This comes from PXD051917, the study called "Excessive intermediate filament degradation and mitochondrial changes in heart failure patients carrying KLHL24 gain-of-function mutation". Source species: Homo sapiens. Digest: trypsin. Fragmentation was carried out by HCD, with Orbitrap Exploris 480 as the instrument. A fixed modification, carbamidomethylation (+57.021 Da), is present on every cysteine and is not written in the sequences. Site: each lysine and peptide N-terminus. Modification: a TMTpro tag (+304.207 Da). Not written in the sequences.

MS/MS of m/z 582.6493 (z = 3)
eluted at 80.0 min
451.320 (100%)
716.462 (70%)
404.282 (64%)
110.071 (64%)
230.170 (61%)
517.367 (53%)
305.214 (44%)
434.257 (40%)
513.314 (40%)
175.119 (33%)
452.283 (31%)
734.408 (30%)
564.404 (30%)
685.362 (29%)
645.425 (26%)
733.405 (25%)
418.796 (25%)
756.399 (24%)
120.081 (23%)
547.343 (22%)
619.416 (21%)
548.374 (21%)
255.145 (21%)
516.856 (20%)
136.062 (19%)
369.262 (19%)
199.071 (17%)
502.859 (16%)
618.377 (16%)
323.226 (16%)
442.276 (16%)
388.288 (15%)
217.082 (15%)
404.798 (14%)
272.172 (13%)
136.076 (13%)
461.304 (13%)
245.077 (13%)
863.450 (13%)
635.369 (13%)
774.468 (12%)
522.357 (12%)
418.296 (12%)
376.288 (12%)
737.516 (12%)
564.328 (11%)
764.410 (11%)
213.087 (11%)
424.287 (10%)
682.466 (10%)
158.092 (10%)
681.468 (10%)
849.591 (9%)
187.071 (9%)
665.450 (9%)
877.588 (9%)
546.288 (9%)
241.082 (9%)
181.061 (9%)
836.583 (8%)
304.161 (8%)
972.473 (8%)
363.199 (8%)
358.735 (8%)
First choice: VIQESEAGDAGLPR
Confidence: confident
Precursor error: -1.1 ppm
Matched intensity: 29%
Protein match: Synaptopodin-2 (SYNPO2, Q9UMS6)
Location: 270-283
Taxon: Homo sapiens
Assignments:
mz,ion
404.282,b1
517.367,b2
305.214,whole tag
513.314,y5
175.119,y1
685.362,y7
645.425,b3
756.399,y8
255.145,y2-NH3
442.276,y4
272.172,y2
774.468,b4
376.288,a1
158.092,y1-NH3
972.473,y10
Probably co-isolated: TGTAEM(+15.99)SSILEER (3+), giving y2 304.161, y4 546.288, b3 564.328, b4 635.369, b5 764.410